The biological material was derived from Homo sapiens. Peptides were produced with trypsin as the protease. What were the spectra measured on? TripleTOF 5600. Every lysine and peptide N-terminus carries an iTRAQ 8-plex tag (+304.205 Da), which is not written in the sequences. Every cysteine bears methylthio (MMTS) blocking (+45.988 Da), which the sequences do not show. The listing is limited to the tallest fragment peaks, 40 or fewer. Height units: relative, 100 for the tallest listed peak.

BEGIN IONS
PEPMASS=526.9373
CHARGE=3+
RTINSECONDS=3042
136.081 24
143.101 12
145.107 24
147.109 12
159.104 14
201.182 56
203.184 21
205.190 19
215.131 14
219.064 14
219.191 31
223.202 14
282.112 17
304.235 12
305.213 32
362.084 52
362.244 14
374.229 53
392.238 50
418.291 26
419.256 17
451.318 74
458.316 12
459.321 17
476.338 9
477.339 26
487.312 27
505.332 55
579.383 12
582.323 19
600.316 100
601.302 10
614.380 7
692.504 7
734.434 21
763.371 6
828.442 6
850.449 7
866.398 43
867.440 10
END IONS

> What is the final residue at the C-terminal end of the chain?
Residue: lysine (K).

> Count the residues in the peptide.
8 amino acid residues.

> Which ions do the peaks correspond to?
305.213,tag ion
362.084,int PCD
392.238,b1
451.318,y1
477.339,a2
487.312,b2-H2O
505.332,b2
600.316,y2
828.442,y4
866.398,b5

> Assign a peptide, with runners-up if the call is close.
SLPCDICK, probability 0.99

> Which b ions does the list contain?
b1, b2 and b5.

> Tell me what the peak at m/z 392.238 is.
Peak at m/z 392.238, assigned b1: the first residue (S), charge 1+.